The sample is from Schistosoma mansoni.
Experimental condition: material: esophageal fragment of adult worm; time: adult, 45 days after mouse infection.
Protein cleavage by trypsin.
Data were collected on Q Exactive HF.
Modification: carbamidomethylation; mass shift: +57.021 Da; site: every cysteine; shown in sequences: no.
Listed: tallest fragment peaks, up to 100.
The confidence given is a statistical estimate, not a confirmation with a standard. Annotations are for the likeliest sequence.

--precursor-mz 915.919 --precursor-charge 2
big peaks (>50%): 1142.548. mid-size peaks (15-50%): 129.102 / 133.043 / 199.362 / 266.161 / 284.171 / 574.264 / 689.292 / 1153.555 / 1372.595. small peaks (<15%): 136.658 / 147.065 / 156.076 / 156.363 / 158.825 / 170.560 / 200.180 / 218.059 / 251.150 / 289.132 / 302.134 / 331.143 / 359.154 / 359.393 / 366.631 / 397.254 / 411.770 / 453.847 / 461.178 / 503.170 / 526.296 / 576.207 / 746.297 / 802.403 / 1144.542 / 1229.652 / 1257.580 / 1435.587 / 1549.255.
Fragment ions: 284.171 y2 | 397.254 y3 | 526.296 y4 | 802.403 y6 | 1142.548 y9 | 1257.580 y10 | 1372.595 y11 | 331.143 b3 | 574.264 b5 | 689.292 b6 | 129.102 y1-H2O | 266.161 y2-H2O | 218.059 internal-GC | 251.150 internal-IH | 289.132 internal-CK | 359.154 internal-KDD | 461.178 internal-GCKD | 746.297 internal-PENFEE | 133.043 immonium C(cam)
Proposed sequence: IGCKDDPENFEEIHK - high, 99%
PTMs: only the fixed ones | Monoisotopic mass: 1829.8254 Da | Bond coverage: 8 of 14 | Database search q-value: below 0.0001 | Precursor neutral mass: 1829.823 Da | Order taken from the database: I1-C3, P7-N9, F10-E11, H14-K15